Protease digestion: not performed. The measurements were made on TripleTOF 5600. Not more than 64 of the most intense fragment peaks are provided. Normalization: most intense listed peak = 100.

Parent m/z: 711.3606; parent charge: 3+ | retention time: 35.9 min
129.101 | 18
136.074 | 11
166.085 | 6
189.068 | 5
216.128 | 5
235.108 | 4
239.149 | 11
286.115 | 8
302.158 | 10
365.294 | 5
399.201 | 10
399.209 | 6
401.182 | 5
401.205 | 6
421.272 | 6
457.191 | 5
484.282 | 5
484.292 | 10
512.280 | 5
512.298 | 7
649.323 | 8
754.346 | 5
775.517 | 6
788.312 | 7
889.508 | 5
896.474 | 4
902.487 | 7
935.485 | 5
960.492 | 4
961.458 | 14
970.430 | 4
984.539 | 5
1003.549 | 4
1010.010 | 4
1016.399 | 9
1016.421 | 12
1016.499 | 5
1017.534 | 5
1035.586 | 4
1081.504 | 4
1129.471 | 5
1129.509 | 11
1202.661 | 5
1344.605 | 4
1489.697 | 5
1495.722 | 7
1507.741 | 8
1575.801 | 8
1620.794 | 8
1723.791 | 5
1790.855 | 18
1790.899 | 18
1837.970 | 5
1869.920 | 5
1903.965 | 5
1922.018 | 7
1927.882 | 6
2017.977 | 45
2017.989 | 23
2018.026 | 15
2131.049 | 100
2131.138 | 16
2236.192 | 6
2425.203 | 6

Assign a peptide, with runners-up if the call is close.
#1 IPMGLLYSKINNCKFDEF: 0.99

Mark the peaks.
imm Y at 136.074; y1 at 166.085; int. MGL at 302.158; b4 at 399.209; a5 at 484.292; b5 at 512.298; y12++ at 754.346; y6 at 788.312; y16++ at 961.458; b9 at 1003.549; y17++ at 1010.010; y8 at 1016.421; y9 at 1129.509; y11 at 1344.605; y12-H2O at 1489.697; y12 at 1507.741; b14 at 1575.801; y13 at 1620.794; y15 at 1790.899; b16 at 1837.970; y16-H2O at 1903.965

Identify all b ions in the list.
b4, b5, b9, b14 and b16.

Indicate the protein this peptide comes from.
Serotransferrin (TF, Q29443, Bos taurus), residues 485 to 502.

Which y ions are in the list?
y1, y6, y8, y9, y11, y12, y13, y15, y16 and y17.

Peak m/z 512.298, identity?
At m/z 512.298 the ion is b5, which denotes the first 5 residues (IPMGL), charge 1+.